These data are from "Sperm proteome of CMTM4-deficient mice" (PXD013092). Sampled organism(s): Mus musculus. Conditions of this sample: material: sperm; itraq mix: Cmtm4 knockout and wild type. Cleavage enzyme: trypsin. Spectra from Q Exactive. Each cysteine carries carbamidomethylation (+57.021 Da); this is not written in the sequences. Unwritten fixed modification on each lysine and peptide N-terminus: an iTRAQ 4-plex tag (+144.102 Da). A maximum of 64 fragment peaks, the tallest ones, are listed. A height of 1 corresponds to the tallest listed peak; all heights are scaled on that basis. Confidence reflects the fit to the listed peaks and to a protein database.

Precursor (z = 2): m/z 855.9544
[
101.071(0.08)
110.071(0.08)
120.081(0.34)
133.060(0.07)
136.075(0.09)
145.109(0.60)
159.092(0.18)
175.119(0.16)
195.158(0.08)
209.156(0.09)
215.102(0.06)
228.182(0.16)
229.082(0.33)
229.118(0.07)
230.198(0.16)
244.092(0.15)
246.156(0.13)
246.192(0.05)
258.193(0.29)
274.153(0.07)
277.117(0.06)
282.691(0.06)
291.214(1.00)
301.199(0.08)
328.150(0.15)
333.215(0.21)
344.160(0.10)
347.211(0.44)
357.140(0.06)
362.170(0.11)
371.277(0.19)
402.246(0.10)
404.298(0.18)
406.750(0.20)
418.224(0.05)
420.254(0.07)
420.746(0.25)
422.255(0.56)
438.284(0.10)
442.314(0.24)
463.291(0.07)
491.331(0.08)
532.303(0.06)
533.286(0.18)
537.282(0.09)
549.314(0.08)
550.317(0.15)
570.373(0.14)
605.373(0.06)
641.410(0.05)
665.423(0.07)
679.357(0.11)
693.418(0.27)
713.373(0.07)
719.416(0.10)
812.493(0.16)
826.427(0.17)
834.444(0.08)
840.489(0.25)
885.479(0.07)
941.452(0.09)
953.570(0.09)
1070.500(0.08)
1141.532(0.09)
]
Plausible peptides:
  LLAQAEDFEQMK: very strong, 99%
PTMs: only the fixed ones
Elemental formula: C70[13C]6H123N17[15N]2O23S
Cleavages seen: 11 of 11
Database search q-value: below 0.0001
Organism: Mus musculus
Neutral mass: 1709.894 Da
Order not shown by the fragments: none
What each peak is: 101.07 [immonium Q]; 120.08 [immonium F]; 145.11 [tag ion]; 230.20 [a1]; 258.19 [b1]; 291.21 [y1]; 371.28 [b2]; 422.26 [y2]; 442.31 [b3]; 532.30 [y3-H2O]; 533.29 [y3-NH3]; 550.32 [y3]; 570.37 [b4]; 641.41 [b5]; 679.36 [y4]; 826.43 [y5]; 885.48 [b7]; 941.45 [y6]; 1070.50 [y7]; 1141.53 [y8]